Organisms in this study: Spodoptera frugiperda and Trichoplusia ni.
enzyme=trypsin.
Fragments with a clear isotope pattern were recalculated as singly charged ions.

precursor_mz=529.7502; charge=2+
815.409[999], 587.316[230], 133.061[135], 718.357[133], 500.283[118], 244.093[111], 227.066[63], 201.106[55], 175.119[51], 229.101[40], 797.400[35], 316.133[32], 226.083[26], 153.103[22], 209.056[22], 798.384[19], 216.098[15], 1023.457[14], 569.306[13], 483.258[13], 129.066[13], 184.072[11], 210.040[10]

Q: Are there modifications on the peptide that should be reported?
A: Nope.

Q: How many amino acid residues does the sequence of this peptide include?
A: Residues: 9.

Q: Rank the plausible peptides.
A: DQPMSPLDR
How sure: secure, 99%

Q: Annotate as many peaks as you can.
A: 815.409 y7, 587.316 y5, 718.357 y6, 500.283 y4, 244.093 b2, 227.066 b2-NH3, 201.106 internal-PM-CO, 175.119 y1, 229.101 internal-PM, 797.400 y7-H2O, 316.133 internal-PMS, 226.083 b2-H2O, 798.384 y7-NH3, 216.098 a2, 569.306 y5-H2O, 483.258 y4-NH3

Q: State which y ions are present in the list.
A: y1, y4, y5, y6 and y7.

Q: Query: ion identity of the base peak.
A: The signal at m/z 815.409 corresponds to y7, namely the last 7 residues (PMSPLDR), charge 1+.